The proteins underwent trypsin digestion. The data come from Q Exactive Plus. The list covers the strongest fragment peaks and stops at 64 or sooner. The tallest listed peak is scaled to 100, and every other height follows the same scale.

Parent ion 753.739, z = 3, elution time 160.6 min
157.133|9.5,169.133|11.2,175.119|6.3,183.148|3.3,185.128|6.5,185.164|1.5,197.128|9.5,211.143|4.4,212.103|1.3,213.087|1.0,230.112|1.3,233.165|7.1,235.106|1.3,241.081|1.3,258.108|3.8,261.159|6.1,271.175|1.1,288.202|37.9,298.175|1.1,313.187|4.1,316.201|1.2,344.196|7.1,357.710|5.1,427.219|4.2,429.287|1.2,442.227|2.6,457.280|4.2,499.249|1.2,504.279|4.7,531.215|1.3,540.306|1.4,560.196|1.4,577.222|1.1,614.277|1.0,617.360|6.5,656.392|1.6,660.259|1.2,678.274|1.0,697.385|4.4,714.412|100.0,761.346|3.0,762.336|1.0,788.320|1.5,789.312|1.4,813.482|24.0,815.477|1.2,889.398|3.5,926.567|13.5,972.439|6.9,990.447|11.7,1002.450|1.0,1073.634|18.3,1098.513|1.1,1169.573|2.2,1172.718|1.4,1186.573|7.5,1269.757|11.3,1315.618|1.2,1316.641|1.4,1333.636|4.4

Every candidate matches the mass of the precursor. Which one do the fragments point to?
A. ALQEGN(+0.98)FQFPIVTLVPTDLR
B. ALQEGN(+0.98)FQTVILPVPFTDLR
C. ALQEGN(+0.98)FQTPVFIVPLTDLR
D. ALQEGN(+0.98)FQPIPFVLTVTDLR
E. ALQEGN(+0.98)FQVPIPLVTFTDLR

C

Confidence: 0.98
Ion assignments: 157.133 -> a2, 169.133 -> internal PV-CO, 175.119 -> y1, 183.148 -> internal PL-CO, 185.128 -> b2, 197.128 -> internal PV, 211.143 -> internal PL, 212.103 -> internal QT-H2O, 230.112 -> internal QT, 233.165 -> internal FI-CO, 258.108 -> internal QE, 261.159 -> internal FI, 271.175 -> y2-NH3, 288.202 -> y2, 298.175 -> internal TPV, 313.187 -> b3, 344.196 -> internal PVF, 357.710 -> y6(2+), 427.219 -> internal PLTD, 442.227 -> b4, 457.280 -> internal PVFI, 499.249 -> b5, 504.279 -> y4, 540.306 -> internal PLTDL, 614.277 -> b6, 617.360 -> y5, 697.385 -> y6-NH3, 714.412 -> y6, 761.346 -> b7, 813.482 -> y7, 889.398 -> b8, 926.567 -> y8, 972.439 -> b9-H2O, 990.447 -> b9, 1073.634 -> y9, 1186.573 -> b11, 1269.757 -> y11, 1315.618 -> b12-H2O, 1333.636 -> b12